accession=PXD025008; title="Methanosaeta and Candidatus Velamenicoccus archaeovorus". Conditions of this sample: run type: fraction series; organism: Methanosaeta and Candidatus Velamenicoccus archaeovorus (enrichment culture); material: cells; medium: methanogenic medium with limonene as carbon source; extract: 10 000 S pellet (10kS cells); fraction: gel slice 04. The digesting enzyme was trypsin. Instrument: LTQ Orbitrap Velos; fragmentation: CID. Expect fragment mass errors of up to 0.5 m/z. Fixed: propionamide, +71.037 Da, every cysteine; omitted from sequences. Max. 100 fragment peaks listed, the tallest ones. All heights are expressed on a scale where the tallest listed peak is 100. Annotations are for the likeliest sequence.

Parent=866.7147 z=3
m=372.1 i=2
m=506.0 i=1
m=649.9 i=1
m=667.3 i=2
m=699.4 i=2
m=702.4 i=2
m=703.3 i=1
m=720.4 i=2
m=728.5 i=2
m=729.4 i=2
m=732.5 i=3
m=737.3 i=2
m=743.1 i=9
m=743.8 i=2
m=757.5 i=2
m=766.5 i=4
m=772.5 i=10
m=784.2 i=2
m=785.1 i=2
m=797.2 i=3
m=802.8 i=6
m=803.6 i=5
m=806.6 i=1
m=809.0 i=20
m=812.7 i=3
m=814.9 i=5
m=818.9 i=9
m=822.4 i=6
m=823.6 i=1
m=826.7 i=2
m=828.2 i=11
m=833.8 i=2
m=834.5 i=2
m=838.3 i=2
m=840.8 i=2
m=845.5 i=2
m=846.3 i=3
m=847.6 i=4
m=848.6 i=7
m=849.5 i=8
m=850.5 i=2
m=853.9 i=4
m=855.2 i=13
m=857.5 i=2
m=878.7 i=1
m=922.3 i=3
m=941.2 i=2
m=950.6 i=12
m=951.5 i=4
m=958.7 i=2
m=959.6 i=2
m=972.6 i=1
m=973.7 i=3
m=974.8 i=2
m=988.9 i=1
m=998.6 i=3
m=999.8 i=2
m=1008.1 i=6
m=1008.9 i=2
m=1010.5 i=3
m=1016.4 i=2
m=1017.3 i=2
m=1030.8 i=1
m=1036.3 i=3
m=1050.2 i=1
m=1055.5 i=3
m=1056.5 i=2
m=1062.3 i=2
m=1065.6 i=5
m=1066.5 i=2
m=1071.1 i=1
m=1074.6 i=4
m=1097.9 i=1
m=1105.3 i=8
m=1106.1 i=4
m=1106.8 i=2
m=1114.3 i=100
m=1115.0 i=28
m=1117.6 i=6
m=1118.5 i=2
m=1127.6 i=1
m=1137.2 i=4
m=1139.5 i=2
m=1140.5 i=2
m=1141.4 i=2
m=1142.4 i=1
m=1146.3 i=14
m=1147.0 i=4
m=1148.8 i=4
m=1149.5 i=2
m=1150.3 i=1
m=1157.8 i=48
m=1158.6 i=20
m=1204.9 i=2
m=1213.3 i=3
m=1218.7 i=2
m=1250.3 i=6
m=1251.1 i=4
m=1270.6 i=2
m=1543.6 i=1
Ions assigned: y6+ 732.5, y7+ 847.6, y8+ 1010.5, y9+ 1139.5, y12++ 772.5, y16++ 950.6, y17++ 1008.1, y18++ 1065.6, y19++ 1114.3, y19+++ 743.1, y20++ 1157.8, y22++ 1250.3, b11+ 1055.5, y21-H2O+++ or y21-NH3+++ 809.0, y19-H2O++ or y19-NH3++ 1105.3, b11+ 13C 1056.5, y9+ 13C 1140.5
Candidates, best first:
1) VGQSPDDGSLVSWMEYDYNHNGK: confident, 99%
PTMs: none | Share of listed intensity explained: 46% | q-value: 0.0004 | Residues the ladder does not order: G2-Q3, G8-V11, S12-M14, Y18-K23